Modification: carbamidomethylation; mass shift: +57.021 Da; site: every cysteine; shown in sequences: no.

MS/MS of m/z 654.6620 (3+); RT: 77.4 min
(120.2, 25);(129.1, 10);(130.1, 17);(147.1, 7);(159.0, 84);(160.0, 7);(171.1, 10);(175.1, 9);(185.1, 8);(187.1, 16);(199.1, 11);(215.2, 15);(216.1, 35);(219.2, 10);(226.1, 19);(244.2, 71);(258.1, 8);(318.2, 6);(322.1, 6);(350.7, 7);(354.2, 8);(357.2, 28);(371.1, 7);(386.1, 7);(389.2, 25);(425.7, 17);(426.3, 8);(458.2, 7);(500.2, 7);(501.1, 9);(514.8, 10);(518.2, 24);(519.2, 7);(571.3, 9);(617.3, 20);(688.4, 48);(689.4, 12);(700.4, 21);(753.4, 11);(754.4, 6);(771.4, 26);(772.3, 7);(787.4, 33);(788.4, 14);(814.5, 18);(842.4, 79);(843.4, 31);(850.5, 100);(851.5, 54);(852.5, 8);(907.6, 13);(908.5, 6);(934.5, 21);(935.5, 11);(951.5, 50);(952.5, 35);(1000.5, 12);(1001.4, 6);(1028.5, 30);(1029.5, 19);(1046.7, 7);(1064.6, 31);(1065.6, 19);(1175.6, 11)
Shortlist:
1. RVDAEEAAWFVAVEGGQK: 99%
Elemental formula: C87H132N24O28; Bonds covered: 11 of 17; Precursor neutral mass: 1960.964 Da
Marked peaks:
- 147.1: y1
- 389.2: y4
- 518.2: y5
- 617.3: y6
- 688.4: y7
- 787.4: y8
- 934.5: y9
- 571.3: b5
- 700.4: b6
- 350.7: b6 2+
- 771.4: b7
- 386.1: b7 2+
- 842.4: b8
- 1028.5: b9
- 514.8: b9 2+
- 1175.6: b10
- 130.1: y1-NH3
- 500.2: y5-H2O
- 354.2: b3-NH3
- 753.4: b7-H2O
- 129.1: a1 or y1-H2O
- 120.2: imm F
- 159.0: imm W
- 519.2: y5 isotope
- 689.4: y7 isotope
- 772.3: b7 isotope
- 788.4: y8 isotope
- 843.4: b8 isotope
- 935.5: y9 isotope
- 1029.5: b9 isotope

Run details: Sample from Mycolicibacterium smegmatis. The protein sample was treated with trypsin for digestion. Analysis was carried out on Orbitrap Fusion. Low-resolution MS/MS; allow 0.5 m/z on fragment masses.